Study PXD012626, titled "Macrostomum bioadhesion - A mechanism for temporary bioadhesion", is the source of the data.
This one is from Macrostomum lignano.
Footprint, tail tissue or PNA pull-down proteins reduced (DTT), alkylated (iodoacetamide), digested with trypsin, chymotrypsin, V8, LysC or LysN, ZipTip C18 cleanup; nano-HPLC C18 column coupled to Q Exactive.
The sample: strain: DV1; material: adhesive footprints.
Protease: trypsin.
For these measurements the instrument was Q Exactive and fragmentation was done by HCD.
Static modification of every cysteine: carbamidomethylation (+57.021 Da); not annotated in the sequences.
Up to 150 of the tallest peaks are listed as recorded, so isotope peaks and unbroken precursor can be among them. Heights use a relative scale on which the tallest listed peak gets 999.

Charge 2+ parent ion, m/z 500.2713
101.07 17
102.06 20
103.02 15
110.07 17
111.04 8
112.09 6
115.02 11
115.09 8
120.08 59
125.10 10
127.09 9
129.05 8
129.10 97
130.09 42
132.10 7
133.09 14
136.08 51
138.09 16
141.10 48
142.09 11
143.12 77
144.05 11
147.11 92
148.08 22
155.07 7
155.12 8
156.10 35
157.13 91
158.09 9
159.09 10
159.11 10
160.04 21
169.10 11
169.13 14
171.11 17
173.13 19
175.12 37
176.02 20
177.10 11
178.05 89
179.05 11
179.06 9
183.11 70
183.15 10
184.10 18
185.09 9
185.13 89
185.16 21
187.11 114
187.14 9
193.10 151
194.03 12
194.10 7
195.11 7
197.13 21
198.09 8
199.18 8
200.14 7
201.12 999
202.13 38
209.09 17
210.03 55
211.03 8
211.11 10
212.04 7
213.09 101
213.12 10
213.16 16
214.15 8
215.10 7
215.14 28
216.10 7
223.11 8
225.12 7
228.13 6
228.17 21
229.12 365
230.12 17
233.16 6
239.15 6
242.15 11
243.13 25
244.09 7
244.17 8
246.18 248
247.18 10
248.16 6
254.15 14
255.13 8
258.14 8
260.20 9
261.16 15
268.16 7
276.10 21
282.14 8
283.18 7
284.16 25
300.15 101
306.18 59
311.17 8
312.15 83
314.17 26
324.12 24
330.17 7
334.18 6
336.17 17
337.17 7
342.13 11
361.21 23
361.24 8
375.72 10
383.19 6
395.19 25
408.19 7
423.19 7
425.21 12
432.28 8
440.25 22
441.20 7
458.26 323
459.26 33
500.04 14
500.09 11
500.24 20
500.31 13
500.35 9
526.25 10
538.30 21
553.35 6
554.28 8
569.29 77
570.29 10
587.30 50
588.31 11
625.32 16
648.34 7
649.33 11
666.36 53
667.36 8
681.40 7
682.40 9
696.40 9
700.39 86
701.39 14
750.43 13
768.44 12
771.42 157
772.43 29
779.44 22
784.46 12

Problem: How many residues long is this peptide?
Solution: Residues: 9.

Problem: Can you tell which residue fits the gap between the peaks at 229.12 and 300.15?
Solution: For a gap of 71.03, the match is alanine (A), with residue mass 71.04.

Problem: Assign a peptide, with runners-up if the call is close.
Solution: DLALEPDVK (99%)

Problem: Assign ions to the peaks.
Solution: 147.11 -> y1 +K | 246.18 -> y2 +V | 361.21 -> y3 +D | 458.26 -> y4 +P | 587.30 -> y5 +E | 700.39 -> y6 +L | 771.42 -> y7 +A | 229.12 -> b2 +DL | 300.15 -> b3 +A | 129.10 -> y1-H2O | 130.09 -> y1-NH3 | 228.17 -> y2-H2O | 440.25 -> y4-H2O | 569.29 -> y5-H2O | 211.11 -> b2-H2O | 282.14 -> b3-H2O | 201.12 -> a2 | 157.13 -> internal-LA-CO | 185.09 -> internal-PD-CO | 185.13 -> internal-LA | 187.11 -> internal-DV-CO | 213.09 -> internal-PD | 215.10 -> internal-DV | 215.14 -> internal-LE-CO | 225.12 -> internal-LE-H2O | 243.13 -> internal-LE | 312.15 -> internal-PDV | 314.17 -> internal-ALE | 324.12 -> internal-EPD-H2O | 342.13 -> internal-EPD | 441.20 -> internal-EPDV | 102.06 -> E immonium | 202.13 -> a2 isotope | 230.12 -> b2 isotope | 247.18 -> y2 isotope | 459.26 -> y4 isotope | 570.29 -> y5-H2O isotope | 588.31 -> y5 isotope | 701.39 -> y6 isotope | 772.43 -> y7 isotope

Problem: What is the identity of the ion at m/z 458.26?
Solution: The peak at m/z 458.26 belongs to y4, i.e. the last 4 residues (PDVK), charge 1+.

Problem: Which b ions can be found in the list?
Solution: b2 and b3.

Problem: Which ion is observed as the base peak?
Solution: The ion a2 accounts for m/z 201.12: the first 2 residues (DL), charge 1+, minus CO.